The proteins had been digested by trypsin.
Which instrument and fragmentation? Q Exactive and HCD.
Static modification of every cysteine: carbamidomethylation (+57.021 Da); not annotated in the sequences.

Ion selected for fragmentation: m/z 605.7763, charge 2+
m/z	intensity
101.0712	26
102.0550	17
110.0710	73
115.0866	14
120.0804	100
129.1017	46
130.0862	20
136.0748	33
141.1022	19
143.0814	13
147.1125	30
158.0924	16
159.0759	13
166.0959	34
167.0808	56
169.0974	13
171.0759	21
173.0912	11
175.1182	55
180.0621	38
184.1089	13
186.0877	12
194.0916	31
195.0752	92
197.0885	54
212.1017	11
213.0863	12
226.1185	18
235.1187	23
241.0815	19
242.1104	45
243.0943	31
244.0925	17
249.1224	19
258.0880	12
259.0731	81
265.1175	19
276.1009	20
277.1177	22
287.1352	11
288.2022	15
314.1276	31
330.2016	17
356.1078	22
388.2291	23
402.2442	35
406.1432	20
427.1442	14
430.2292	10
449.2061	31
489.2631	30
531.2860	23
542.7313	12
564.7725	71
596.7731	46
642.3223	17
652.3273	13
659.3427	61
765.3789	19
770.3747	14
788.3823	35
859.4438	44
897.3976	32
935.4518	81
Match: QM(ox)FEQENLR - 99%
Modifications: oxidation on M2; Chemical formula: C50H79N15O18S; Monoisotopic mass: 1209.5448 Da; Precursor mass error: -5.6 ppm; Bonds covered: 7 of 8; Precursor neutral mass: 1209.538 Da; Order taken from the database: Q1-M2
Fragment matches: 175.1182 -> y_1+, 288.2022 -> y_2+, 402.2442 -> y_3+, 531.2860 -> y_4+, 659.3427 -> y_5+, 788.3823 -> y_6+, 935.4518 -> y_7+, 276.1009 -> b_2+, 158.0924 -> y_1-NH3+, 642.3223 -> y_5-NH3+, 770.3747 -> y_6-H2O+, 212.1017 -> b_2-CH4SO+, 258.0880 -> b_2-H2O+, 259.0731 -> b_2-NH3+, 406.1432 -> b_3-NH3+, 101.0712 -> a_1+, 596.7731 -> precursor-H2O++, 102.0550 -> imm(E), 120.0804 -> imm(F)